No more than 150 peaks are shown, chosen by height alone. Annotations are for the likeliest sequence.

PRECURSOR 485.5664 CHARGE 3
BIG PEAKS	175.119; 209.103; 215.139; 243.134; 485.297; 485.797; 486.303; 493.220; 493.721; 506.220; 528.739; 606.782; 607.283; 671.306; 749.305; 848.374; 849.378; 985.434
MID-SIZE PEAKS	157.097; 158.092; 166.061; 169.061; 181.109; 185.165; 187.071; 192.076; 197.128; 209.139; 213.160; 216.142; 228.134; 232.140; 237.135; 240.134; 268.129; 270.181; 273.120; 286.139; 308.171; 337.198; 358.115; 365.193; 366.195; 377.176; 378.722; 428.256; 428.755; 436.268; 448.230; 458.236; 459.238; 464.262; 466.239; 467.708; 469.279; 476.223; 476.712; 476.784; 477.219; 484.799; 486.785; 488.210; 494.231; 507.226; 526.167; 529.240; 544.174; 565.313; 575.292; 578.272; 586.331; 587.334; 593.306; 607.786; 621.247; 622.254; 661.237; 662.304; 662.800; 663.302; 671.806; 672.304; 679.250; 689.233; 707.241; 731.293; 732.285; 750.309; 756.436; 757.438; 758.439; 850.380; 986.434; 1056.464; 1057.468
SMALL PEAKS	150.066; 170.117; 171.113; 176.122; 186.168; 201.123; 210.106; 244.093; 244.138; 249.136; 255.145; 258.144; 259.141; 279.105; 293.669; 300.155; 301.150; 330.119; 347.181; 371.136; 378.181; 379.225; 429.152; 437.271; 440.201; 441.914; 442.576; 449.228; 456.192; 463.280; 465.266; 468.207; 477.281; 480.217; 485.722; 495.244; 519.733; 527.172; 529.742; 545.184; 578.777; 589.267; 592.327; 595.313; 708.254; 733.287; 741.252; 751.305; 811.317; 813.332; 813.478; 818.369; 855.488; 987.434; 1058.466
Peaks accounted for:
internal GV	157.097
y1-NH3	158.092
internal EG-H2O	169.061
internal VA	171.113
y1	175.119
y1+i	176.122
internal AH-CO	181.109
internal EG	187.071
internal AH	209.103
internal HV-CO	209.139
internal AH+i	210.106
a2	215.139
a2+i	216.142
internal VQ	228.134
internal HV	237.135
b2	243.134
internal QD	244.093
b2+i	244.138
internal EGV-H2O	268.129
y2-NH3	273.120
internal EGV	286.139
b3	300.155
internal VAH	308.171
internal HVQ	365.193
internal HVQ+i	366.195
y3	377.176
y3+i	378.181
b9-H2O(2+)	466.239
internal HVQD	480.217
y4-H2O	488.210
y8(2+)	493.220
y8(2+)+i	493.721
y4	506.220
y4+i	507.226
y9-H2O(2+)	519.733
y9(2+)	528.739
y9(2+)+i	529.240
y9(2+)+2i	529.742
y10(2+)	578.272
y10(2+)+i	578.777
y11(2+)	606.782
y11(2+)+i	607.283
y11(2+)+2i	607.786
y5	621.247
y5+i	622.254
y12-H2O(2+)	662.304
y12-H2O(2+)+i	662.800
y12-H2O(2+)+2i	663.302
y12(2+)	671.306
y12(2+)+i	671.806
y12(2+)+2i	672.304
y6-H2O	731.293
y6-NH3	732.285
y6-NH3+i	733.287
y6	749.305
y6+i	750.309
y7	848.374
y7+i	849.378
y7+2i	850.380
y8	985.434
y8+i	986.434
y8+2i	987.434
y9	1056.464
y9+i	1057.468
y9+2i	1058.466
Likeliest peptide: IEGVAHVQDESDR
Assignment confidence: near certain
Other possibilities: n/a
Modifications: none; Elemental formula: C59H95N19O24; Precursor error: -1.6 ppm; Share of listed intensity explained: 65%; Backbone bonds with an ion: 11 of 12; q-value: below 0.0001; Observed mass: 1453.677 Da; Residues the ladder does not order: S11-D12

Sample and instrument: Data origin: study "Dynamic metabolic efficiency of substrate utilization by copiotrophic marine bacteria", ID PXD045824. Species in the dataset: Alteromonas macleodii and Ruegeria pomeroyi DSS-3. Sample details: strain: DSS-3; material: cells; medium: acetate. The protein sample was treated with trypsin for digestion. Acquired on Orbitrap Fusion.